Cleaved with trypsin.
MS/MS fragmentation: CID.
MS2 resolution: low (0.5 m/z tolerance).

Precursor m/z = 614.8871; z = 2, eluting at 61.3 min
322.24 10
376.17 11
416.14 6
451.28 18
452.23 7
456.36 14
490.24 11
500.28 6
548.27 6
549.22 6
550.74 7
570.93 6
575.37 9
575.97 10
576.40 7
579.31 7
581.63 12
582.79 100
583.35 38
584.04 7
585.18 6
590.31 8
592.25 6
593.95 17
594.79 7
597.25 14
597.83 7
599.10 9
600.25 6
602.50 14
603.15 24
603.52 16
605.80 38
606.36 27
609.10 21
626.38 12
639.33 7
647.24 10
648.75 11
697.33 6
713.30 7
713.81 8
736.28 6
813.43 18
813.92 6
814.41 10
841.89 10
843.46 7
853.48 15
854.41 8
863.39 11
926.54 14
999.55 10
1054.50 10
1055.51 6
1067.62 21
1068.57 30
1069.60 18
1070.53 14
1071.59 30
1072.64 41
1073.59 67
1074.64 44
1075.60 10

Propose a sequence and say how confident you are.
[+304.2071]-ANLPLLQR, probability 98%

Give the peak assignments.
- 605.80: precursor-H2O++
- 813.43: b5
- 853.48: y7
- 926.54: b6
- 626.38: y5
- 376.17: b1
- 490.24: b2
- 1054.50: b7
- 575.37: a3
- 854.41: y7 M+1
- 416.14: y3
- 1055.51: b7 M+1

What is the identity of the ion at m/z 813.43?
The peak at m/z 813.43 is the ion b5, which here means the first 5 residues (ANLPL), charge 1+.

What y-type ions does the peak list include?
y3, y5 and y7.

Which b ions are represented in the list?
b1, b2, b5, b6 and b7.

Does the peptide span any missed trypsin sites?
No missed cleavages.